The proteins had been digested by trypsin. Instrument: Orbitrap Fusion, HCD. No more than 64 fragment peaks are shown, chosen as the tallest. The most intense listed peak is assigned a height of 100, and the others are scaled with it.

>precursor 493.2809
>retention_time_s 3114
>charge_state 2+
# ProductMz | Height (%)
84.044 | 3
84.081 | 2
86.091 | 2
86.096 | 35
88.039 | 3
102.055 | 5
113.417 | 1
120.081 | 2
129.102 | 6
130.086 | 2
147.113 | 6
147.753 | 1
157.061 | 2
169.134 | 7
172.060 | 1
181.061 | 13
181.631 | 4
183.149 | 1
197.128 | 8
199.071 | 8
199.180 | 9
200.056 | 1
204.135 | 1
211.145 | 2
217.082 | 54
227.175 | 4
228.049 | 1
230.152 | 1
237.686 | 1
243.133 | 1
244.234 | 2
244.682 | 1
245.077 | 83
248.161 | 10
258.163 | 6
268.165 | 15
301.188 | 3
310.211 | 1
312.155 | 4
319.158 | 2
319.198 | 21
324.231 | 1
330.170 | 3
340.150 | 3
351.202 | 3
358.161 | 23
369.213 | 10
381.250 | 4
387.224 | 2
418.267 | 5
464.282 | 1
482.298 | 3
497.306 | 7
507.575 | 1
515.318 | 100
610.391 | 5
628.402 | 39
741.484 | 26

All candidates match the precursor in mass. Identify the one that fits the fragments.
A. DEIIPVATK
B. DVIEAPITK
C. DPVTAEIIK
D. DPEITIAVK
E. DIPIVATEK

Option: A; peptide: DEIIPVATK. Matched b and y ions per candidate: 10 for A, 2 for B, 2 for C, 1 for D and 1 for E.

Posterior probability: 99%
Peak labels: 84.044 immonium E-H2O | 84.081 immonium K-NH3 | 86.096 immonium L/I | 88.039 a1+ | 102.055 immonium E | 129.102 y1-H2O+ | 130.086 y1-NH3+ | 147.113 y1+ | 169.134 int PV-CO | 183.149 int IP-CO | 197.128 int PV | 199.180 int II-CO | 211.145 int IP | 217.082 a2+ | 227.175 int II | 230.152 y2-H2O+ | 243.133 int EI | 245.077 b2+ | 248.161 y2+ | 258.163 y5++ | 268.165 int PVA | 301.188 y3-H2O+ | 310.211 int IPV | 319.198 y3+ | 330.170 a3+ | 340.150 b3-H2O+ | 358.161 b3+ | 369.213 int PVAT | 381.250 int IPVA | 418.267 y4+ | 497.306 y5-H2O+ | 515.318 y5+ | 610.391 y6-H2O+ | 628.402 y6+ | 741.484 y7+